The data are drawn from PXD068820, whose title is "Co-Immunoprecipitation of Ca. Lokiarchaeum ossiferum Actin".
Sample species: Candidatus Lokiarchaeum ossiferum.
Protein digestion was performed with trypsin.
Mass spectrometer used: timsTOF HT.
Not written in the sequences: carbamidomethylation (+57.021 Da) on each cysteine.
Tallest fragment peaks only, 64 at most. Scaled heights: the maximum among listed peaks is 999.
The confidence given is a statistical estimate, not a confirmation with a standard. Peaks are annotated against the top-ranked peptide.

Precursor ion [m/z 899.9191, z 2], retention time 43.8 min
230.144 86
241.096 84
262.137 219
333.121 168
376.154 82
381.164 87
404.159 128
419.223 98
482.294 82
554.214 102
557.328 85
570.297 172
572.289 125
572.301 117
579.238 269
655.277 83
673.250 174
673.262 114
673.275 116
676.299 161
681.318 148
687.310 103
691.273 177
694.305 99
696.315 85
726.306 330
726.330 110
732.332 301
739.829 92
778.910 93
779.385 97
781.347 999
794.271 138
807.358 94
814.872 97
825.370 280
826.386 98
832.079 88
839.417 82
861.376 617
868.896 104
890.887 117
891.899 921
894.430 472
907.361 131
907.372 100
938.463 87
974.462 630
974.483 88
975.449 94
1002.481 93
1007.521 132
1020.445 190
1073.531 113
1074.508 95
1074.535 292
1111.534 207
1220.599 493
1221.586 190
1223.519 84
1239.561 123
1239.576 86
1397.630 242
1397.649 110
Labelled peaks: 262.14 = y2 | 572.30 = y5 | 579.24 = b5 | 726.31 = b6 | 732.33 = y6 | 807.36 = b7-18 | 825.37 = b7 | 861.38 = y7 | 938.46 = b8 | 974.46 = y8 | 1073.53 = y9 | 1220.60 = y10
Top candidate: ATYNEFVIECPNVDK
Confidence in the match: firm
Mods: only the fixed ones
Molecular formula: C79H119N19O27S
Monoisotopic mass: 1797.8244 Da
Precursor mass error: -0.4 ppm
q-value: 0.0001
Precursor neutral mass: 1797.824 Da
Residues whose order the peaks leave open: A1-E5, P11-V13, D14-K15